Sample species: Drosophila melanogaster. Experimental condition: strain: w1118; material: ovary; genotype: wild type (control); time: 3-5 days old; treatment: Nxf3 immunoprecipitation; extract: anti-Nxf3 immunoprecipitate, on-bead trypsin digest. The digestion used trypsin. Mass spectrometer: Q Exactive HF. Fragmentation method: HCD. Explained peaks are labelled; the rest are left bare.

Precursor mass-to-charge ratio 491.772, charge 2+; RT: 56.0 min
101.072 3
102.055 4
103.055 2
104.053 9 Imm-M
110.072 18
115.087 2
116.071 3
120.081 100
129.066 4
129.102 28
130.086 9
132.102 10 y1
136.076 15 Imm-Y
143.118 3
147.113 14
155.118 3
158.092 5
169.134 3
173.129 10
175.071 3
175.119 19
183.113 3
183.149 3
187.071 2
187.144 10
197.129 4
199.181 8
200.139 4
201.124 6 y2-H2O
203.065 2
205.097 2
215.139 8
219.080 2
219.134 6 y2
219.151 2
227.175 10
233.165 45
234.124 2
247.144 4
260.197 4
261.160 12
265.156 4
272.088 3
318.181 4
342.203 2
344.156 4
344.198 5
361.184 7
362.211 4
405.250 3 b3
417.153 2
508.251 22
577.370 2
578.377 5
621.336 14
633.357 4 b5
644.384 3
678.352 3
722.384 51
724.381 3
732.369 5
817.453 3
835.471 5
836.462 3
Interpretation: KYILDMSI
Conf.: moderate, 75%
Could also be: another sequence or form (very low, 25%)
Precursor neutral mass: 981.529 Da